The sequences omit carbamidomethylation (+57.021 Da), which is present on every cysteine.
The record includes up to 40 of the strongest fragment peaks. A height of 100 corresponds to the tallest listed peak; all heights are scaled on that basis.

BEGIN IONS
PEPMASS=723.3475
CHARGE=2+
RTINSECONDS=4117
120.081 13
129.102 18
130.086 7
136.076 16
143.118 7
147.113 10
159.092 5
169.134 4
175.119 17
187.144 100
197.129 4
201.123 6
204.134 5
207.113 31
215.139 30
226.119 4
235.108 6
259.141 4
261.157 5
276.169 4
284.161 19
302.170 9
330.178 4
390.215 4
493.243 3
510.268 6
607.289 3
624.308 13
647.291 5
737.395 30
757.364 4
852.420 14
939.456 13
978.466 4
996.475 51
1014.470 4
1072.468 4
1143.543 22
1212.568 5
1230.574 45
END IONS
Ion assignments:
y1	175.119
y2	276.169
y4	510.268
y5	624.308
y6	737.395
y7	852.420
y8	939.456
y9	996.475
y10	1143.543
y11	1230.574
b2	215.139
b3	302.170
y2-NH3	259.141
y3-NH3	330.178
y4-NH3	493.243
y5-NH3	607.289
y9-H2O	978.466
y11-H2O	1212.568
b2-H2O	197.129
b3-H2O	284.161
a2	187.144
LS internal	201.123
SF-CO internal	207.113
SF internal	235.108
imm F	120.081
imm Y	136.076
Rank 1: TLSFGSDLNYATR selected as M+1 (very likely, 90%)
PTMs: none | Elemental formula: C63H97N17O22 | Intensity explained: 85% | Species: Homo sapiens | Observed mass: 1444.680 Da (M+1 peak) | Residues the ladder does not order: T1-L2, Y10-A11

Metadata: organism=Homo sapiens. Experimental condition: clinical group: histologically normal; time: fetal; material: liver; extract: basic reversed-phase peptide fractionation; method: basic reversed-phase fractionation, LTQ Orbitrap Elite; fraction: 24. The digesting enzyme was trypsin. The spectra were recorded with HCD fragmentation.